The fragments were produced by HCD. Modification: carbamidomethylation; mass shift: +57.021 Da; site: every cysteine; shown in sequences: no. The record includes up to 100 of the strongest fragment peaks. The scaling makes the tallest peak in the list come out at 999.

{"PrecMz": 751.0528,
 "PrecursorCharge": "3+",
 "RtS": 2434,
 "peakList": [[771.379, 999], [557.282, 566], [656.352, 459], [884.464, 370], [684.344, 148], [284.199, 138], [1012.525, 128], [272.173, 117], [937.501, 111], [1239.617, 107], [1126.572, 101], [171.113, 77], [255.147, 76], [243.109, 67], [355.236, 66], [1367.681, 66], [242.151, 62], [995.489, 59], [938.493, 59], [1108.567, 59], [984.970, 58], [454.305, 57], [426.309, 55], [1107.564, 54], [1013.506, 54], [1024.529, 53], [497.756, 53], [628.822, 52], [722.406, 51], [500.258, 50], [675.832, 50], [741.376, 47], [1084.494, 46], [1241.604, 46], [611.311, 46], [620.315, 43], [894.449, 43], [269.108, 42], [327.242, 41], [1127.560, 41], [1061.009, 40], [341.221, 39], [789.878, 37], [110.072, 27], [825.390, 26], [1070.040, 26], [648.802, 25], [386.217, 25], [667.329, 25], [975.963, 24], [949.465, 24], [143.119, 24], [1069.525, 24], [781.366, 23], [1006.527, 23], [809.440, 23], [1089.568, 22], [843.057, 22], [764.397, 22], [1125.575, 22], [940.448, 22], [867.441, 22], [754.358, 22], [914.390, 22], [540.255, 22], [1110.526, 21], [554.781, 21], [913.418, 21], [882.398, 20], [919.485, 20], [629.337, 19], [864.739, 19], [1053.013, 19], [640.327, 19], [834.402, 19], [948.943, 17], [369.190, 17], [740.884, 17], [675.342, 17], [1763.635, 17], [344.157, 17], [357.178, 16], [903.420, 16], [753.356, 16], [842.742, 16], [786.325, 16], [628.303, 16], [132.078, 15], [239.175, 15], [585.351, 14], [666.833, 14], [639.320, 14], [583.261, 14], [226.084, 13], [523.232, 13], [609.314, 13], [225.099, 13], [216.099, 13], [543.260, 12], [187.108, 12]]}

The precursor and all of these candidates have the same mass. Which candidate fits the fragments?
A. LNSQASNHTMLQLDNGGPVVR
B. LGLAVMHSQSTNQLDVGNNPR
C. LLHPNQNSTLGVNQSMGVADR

Choice B, LGLAVMHSQSTNQLDVGNNPR.

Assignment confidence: 0.99
Annotated peaks: {"imm(H)": 110.07, "a2": 143.12, "b2": 171.11, "internal SQ": 216.10, "internal HS": 225.10, "internal QL": 242.15, "internal NQ": 243.11, "y2-NH3": 255.15, "internal MH": 269.11, "y2": 272.17, "b3": 284.20, "a4": 327.24, "internal GLAV": 341.22, "internal TNQ": 344.16, "b4": 355.24, "internal QLD": 357.18, "y3-NH3": 369.19, "y3": 386.22, "a5": 426.31, "b5": 454.31, "y9-H2O++": 497.76, "y4": 500.26, "y5-NH3": 540.26, "b11-NH3++": 554.78, "y5": 557.28, "b6": 585.35, "b12-H2O++": 611.31, "b12++": 620.32, "y6-NH3": 639.32, "y6": 656.35, "b13-H2O++": 675.34, "b13-NH3++": 675.83, "b13++": 684.34, "b7": 722.41, "b14++": 740.88, "y7-NH3": 754.36, "y7": 771.38, "b8": 809.44, "y15-NH3++": 825.39, "y8-NH3": 867.44, "y8": 884.46, "b9-H2O": 919.49, "b9": 937.50, "y17-NH3++": 940.45, "y18-NH3++": 975.96, "y9-NH3": 995.49, "b10-H2O": 1006.53, "y9": 1012.53, "b10": 1024.53, "y20-NH3++": 1061.01, "y20++": 1069.53, "b11-H2O": 1107.56, "b11-H2O isotope": 1108.57, "b11": 1125.58, "y10": 1126.57, "b12": 1239.62, "b13": 1367.68}